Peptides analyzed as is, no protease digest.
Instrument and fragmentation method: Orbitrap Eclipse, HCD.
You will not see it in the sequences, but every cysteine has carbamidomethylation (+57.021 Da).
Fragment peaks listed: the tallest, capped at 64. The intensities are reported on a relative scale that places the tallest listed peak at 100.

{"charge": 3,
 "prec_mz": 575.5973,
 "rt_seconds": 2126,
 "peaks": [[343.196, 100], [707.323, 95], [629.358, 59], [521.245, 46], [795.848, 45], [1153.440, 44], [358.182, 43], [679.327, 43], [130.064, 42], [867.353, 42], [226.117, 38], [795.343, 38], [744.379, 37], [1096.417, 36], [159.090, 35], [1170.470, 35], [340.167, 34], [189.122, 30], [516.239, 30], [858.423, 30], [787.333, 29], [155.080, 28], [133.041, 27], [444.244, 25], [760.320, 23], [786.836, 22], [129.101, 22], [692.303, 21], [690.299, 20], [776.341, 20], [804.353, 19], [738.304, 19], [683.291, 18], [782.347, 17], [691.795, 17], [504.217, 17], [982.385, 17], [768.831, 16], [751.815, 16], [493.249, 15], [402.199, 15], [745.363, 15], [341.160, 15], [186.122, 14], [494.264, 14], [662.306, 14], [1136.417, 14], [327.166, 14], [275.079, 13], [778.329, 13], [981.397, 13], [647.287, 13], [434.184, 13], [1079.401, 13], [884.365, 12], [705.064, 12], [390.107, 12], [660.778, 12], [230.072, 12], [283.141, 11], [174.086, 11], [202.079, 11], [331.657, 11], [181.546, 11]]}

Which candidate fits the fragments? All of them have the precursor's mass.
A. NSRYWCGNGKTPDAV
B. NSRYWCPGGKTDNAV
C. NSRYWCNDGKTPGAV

The peptide is NSRYWCNDGKTPGAV (C).

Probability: 99%
Fragment ions:
y2	189.122
y4	343.196
y5	444.244
y7	629.358
y8	744.379
y9	858.423
b2	202.079
b3	358.182
b4	521.245
b5	707.323
b6	867.353
b6^2	434.184
b7	981.397
b8	1096.417
b9	1153.440
b11^2	691.795
b13^2	768.831
b14^2	804.353
b3-18	340.167
b3-17	341.160
b4-17	504.217
b5-17	690.299
b8-17	1079.401
b9-17	1136.417
b11-17^2	683.291
b13-17^2	760.320
b14-18^2	795.343
b14-17^2	795.848
a2	174.086
a4	493.249
a5	679.327
int PG	155.080
int GK	186.122
int PGA	226.117
int CN	275.079
int TPGA	327.166
int CND	390.107
int DGKT	402.199
imm(C(cam))	133.041
imm(W)	159.090
b11^2 isotope	692.303